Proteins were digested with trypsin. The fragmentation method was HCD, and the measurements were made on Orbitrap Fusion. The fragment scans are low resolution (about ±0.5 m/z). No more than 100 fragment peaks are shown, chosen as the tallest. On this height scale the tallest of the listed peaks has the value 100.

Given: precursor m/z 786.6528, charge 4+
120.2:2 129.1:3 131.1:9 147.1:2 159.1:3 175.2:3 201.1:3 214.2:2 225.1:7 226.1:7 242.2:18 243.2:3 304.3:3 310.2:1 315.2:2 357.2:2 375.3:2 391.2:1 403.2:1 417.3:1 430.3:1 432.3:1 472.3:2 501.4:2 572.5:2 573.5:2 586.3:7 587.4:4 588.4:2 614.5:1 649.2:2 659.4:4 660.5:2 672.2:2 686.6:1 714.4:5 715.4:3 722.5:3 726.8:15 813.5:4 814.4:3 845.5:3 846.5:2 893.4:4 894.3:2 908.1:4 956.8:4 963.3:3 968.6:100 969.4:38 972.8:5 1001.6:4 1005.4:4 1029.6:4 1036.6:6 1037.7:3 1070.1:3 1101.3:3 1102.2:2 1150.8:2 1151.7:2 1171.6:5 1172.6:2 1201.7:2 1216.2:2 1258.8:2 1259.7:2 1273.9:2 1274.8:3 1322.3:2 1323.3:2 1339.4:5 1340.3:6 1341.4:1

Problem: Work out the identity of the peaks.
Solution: 129.1 [y1-18], 147.1 [y1], 159.1 [imm W], 214.2 [a2], 242.2 [b2], 572.5 [y5], 659.4 [y6], 660.5 [y6 iso1], 845.5 [y7], 908.1 [y16^2+], 968.6 [y25^3+], 1029.6 [b18^2+], 1036.6 [y18^2+], 1101.3 [y19^2+], 1273.9 [y22^2+], 1322.3 [b23^2+], 1339.4 [y23^2+]

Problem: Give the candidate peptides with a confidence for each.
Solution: IQPQMDMVEKESGDREALQLWSALQLK [very strong, 99%]

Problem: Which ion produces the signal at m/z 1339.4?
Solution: The peak at m/z 1339.4 is the ion y23^2+, which here means the last 23 residues (MDMVEKESGDREALQLWSALQLK), charge 2+.

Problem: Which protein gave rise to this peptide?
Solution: Ketosamine-3-kinase (FN3KRP, Q9HA64), residues 173 to 199.